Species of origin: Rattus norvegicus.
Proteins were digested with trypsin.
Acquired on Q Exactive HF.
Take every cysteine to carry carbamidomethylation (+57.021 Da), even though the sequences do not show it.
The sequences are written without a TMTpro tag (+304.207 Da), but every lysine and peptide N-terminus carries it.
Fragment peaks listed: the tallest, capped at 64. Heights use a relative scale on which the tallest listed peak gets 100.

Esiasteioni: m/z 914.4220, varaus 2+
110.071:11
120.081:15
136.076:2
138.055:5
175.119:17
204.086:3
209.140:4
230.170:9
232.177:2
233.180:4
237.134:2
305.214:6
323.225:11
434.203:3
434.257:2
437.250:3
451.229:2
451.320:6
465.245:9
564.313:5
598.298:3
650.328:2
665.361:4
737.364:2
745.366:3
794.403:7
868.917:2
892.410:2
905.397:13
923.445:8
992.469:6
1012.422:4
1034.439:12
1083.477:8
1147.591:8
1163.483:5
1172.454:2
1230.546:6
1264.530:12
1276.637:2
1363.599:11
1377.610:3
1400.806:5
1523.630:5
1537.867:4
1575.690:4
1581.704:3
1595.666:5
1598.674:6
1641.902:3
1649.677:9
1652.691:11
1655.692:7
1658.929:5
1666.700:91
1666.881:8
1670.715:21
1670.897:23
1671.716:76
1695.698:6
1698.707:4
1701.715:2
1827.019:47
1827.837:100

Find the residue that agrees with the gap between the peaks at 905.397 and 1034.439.
The residue mass of glutamate (E) is 129.043, which matches the gap of 129.042.

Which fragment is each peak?
175.119: y1; 451.229: y3; 598.298: y4; 745.366: y5; 905.397: y6; 1034.439: y7; 1163.483: y8; 1264.530: y9; 1363.599: y10; 465.245: b1; 564.313: b2; 665.361: b3; 794.403: b4; 923.445: b5; 1083.477: b6; 1230.546: b7; 1377.610: b8; 434.203: y3-NH3; 437.250: a1; 1827.837: precursor; 120.081: imm. F; 305.214: intact tag

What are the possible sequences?
1. CVTEECFFFER: 99%

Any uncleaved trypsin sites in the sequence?
It has none.